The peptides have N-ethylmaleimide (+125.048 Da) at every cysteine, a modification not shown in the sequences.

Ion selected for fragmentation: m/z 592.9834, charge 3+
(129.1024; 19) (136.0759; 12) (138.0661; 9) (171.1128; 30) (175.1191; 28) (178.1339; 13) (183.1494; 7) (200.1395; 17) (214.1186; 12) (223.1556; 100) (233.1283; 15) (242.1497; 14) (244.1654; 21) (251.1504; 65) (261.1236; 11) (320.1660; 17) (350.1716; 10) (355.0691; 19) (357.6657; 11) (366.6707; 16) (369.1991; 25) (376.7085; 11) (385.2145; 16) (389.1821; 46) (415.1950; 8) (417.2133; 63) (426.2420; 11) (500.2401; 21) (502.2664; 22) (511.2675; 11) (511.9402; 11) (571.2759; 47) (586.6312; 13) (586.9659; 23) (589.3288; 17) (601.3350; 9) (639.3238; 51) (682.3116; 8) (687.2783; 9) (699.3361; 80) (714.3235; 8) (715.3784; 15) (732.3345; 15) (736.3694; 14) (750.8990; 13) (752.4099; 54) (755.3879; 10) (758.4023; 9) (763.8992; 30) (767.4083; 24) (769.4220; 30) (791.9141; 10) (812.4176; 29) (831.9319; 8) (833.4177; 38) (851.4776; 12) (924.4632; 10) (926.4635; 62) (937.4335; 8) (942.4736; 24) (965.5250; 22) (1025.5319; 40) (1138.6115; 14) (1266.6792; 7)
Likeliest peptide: HIPYQIVNIQAMGHR (confidence 99%)
Molecular formula: C79H125N25O20S | Mass error: +1.7 ppm | Backbone bonds with an ion: 12 of 14 | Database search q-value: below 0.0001 | Protein: Splicing factor 3B subunit 3 (Sf3b3, Q9W0M7) | Organism: Drosophila melanogaster
Fragment matches:
* 223.1556 = a2
* 699.3361 = y6
* 251.1504 = b2
* 926.4635 = y8
* 752.4099 = b6
* 639.3238 = b5
* 571.2759 = y5
* 389.1821 = internal PYQ
* 1025.5319 = y9
* 763.8992 = y13(2+)
* 812.4176 = y7
* 175.1191 = y1
* 369.1991 = y3
* 965.5250 = b8
* 502.2664 = internal IPYQ
* 500.2401 = y4
* 320.1660 = b5(2+)
* 715.3784 = y12(2+)
* 233.1283 = internal PY-CO
* 242.1497 = internal QI
* 1138.6115 = y10
* 851.4776 = b7
* 214.1186 = internal VN
* 136.0759 = immonium Y
* 261.1236 = internal PY
* 426.2420 = b7(2+)
* 511.2675 = b4
* 376.7085 = b6(2+)
* 755.3879 = y13-NH3(2+)
* 350.1716 = y6(2+)
* 601.3350 = internal PYQIV
* 682.3116 = y6-NH3
* 1266.6792 = y11

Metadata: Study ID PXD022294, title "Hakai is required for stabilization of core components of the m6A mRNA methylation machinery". Species sampled: Drosophila melanogaster. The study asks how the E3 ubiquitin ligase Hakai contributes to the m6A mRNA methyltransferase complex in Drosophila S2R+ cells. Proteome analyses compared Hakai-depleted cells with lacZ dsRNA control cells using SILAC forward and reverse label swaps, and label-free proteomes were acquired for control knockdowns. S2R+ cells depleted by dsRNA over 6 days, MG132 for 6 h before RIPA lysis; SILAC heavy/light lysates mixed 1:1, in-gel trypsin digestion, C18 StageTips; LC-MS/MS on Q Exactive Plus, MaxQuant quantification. Sample details: strain: S2R+; material: cells; genotype: control knockdown (lacZ dsRNA). The sample was digested using trypsin. Mass spectrometer Q Exactive Plus, fragmentation HCD.